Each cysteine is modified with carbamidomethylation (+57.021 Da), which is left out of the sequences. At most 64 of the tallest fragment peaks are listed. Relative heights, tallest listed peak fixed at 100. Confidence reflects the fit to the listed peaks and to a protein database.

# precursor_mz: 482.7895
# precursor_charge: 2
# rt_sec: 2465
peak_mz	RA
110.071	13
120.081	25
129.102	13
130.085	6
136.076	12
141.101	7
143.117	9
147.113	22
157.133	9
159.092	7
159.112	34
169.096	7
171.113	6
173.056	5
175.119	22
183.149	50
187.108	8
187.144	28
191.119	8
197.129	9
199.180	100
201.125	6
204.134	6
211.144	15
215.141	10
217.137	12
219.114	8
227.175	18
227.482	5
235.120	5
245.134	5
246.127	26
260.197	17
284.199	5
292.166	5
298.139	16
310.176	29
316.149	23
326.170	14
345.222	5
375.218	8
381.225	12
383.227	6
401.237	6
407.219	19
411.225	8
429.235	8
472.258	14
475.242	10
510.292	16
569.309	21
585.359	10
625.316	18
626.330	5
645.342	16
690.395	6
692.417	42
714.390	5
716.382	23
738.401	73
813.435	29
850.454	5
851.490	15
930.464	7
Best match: LIIN[+0.9840]SLYK
Reliability: 80%
Other contenders: ILIDSIYK (15%)
More than one sequence is compatible with the scan.
Neutral mass: 963.564 Da
Identified fragments, assuming the first: {"y1-H2O": 129.102, "y1-NH3": 130.085, "imm. Y": 136.076, "y1": 147.113, "a2": 199.180, "b2": 227.175, "y2-H2O": 292.166, "int(IN[+0.9840]S-H2O)": 298.139, "y2": 310.176, "int(IN[+0.9840]S)": 316.149, "int(IIN[+0.9840]S)": 429.235, "y4": 510.292, "y5": 625.316, "y6": 738.401, "y7": 851.490}

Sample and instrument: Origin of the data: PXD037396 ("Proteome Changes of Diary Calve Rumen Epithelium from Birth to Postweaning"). organism=Bos taurus. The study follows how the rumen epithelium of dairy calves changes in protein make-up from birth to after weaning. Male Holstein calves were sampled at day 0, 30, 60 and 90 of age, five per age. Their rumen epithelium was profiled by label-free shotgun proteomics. Sample details: strain: Holstein; material: rumen epithelium. The protein sample was treated with trypsin for digestion. The mass spectrometer used was Q Exactive HF, with HCD as the fragmentation method.